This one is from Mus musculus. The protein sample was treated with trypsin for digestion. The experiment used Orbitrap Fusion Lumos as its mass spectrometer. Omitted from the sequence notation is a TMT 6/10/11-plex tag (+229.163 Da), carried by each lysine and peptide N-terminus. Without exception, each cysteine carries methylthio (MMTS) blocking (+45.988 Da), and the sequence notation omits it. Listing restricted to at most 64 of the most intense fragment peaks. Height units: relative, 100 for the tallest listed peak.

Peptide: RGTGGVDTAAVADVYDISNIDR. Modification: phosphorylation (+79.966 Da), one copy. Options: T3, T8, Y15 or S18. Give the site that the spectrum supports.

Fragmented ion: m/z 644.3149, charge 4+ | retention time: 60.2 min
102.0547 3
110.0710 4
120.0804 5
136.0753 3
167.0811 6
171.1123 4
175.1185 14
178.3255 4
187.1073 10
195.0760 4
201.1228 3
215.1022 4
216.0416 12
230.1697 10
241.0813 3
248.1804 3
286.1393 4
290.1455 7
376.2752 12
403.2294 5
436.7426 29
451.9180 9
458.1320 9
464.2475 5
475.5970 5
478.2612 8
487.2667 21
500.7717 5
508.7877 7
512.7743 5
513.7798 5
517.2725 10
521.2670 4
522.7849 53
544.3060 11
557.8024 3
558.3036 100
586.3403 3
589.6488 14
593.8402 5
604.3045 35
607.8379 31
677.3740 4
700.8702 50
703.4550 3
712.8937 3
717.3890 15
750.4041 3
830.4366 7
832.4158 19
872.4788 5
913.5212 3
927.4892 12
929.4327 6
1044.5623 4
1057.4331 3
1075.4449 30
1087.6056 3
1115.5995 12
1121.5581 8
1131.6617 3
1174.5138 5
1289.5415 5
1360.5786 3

There is a fit between y5 at 604.3045, y6 at 717.3890 and y7 at 832.4158 and Y15, and none between y5 at 604.3045, y6 at 717.3890 and y7 at 832.4158 and S18. Putting the modification on Y15 matches b9++ at 522.7849, b10++ at 558.3036 and b13++ at 700.8702; putting it on T8 does not. The site that agrees with b9++ at 522.7849, b10++ at 558.3036 and b13++ at 700.8702 is Y15 and not T3. The position is Y15, as in RGTGGVDTAAVADVY(+79.97)DISNIDR.

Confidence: secure
Peak assignments:
136.0753  imm(Y)
171.1123  int. AV
175.1185  y1
187.1073  int. VD-CO
201.1228  int. IS
215.1022  int. VD
216.0416  imm(Y(ph))
230.1697  cleaved tag
286.1393  int. VAD
290.1455  y2
403.2294  y3
436.7426  b7++
458.1320  int. DVY(+79.97)
478.2612  b8-H2O++
487.2667  b8++
513.7798  b9-H2O++
517.2725  y4
522.7849  b9++
558.3036  b10++
604.3045  y5
607.8379  b11++
700.8702  b13++
717.3890  y6
750.4041  b14++
832.4158  y7
872.4788  b7
929.4327  b16++
1044.5623  b9
1057.4331  y8-H2O
1075.4449  y8
1087.6056  a10
1115.5995  b10
1174.5138  y9
1289.5415  y10
1360.5786  y11